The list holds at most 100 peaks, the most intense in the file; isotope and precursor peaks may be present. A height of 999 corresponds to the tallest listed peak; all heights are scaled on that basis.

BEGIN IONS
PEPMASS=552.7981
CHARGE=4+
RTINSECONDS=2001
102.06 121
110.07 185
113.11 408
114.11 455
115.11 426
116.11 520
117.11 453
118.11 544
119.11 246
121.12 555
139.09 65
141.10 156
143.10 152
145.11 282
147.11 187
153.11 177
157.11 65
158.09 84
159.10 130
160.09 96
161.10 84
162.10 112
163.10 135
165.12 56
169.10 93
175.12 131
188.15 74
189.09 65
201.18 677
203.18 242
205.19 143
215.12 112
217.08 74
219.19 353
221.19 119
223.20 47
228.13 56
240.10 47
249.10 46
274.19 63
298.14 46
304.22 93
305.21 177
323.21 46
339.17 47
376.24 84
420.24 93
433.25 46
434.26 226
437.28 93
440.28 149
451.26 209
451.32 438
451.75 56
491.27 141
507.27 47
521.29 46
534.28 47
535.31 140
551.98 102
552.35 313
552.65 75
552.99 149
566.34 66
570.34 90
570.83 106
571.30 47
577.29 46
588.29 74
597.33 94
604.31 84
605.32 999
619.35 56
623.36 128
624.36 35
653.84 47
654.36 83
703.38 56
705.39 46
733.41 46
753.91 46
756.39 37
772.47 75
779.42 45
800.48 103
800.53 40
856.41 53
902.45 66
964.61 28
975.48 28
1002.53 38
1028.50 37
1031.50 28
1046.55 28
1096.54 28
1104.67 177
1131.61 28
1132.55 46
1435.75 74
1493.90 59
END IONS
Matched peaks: 451.32 y1; 597.33 y7^2+; 1435.75 y9; 753.91 y10^2+; 434.26 b1; 491.27 b2; 605.32 b3; 902.45 b6; 588.29 b3-17; 756.39 b5-17; 305.21 tag ion; 113.11 reporter; 114.11 reporter; 115.11 reporter; 116.11 reporter; 117.11 reporter; 118.11 reporter; 119.11 reporter; 121.12 reporter
Match: [+304.2054]-EGNPAEINVERDEK[+304.2054]
Confidence: almost certain, 98%
Molecular formula: C79[13C]14H154N26[15N]2O33; Intensity explained: 43%; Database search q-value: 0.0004; Observed mass: 2207.163 Da; Residues the ladder does not order: N8-E13

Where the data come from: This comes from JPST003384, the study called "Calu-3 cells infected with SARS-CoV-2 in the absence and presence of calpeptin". Source organism: Homo sapiens. Recorded for this sample: strain: Calu-3; material: cells. The sample was digested using trypsin. These spectra were measured on TripleTOF 5600.